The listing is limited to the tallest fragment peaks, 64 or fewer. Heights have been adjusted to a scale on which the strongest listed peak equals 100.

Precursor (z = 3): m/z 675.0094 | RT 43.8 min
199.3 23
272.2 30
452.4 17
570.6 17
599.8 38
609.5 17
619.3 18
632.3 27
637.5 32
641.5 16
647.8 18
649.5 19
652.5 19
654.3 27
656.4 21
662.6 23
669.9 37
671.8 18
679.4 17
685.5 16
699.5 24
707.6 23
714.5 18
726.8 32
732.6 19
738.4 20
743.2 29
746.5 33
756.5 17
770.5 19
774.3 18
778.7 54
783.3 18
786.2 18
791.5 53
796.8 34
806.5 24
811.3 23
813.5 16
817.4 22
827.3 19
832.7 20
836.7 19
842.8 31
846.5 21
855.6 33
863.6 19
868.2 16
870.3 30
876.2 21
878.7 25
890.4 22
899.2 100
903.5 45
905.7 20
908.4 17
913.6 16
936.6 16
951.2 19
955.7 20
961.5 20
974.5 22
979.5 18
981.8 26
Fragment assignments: 199.3 is a2 | 272.2 is y2 | 452.4 is y7(2+) | 599.8 is y15(3+) | 609.5 is b11(2+) | 637.5 is y16(3+) | 662.6 is y11(2+) | 726.8 is y12(2+) | 770.5 is b7-NH3 | 791.5 is y13(2+) | 806.5 is y6 | 855.6 is y14(2+) | 899.2 is y15(2+) | 903.5 is y7 | 955.7 is y16(2+) | 974.5 is y8
Best hit: LLSKEESFDAPKNYEPR, almost certain, 99%
Mods: none
Monoisotopic mass: 2022.0058 Da
Error: +0.3 ppm
Share of listed intensity explained: 33%
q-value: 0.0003
Observed mass: 2022.006 Da
Residues the ladder does not order: S7-D9, K12-E15, P16-R17

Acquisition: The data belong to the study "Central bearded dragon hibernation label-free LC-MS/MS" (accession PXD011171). This one is from Pogona vitticeps. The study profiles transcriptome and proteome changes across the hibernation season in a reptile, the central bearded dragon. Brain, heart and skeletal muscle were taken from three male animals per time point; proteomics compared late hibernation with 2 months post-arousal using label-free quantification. The proteins underwent trypsin digestion. Acquisition was done on Orbitrap Fusion Lumos. Fragment masses are of low resolution, good to about 0.5 m/z.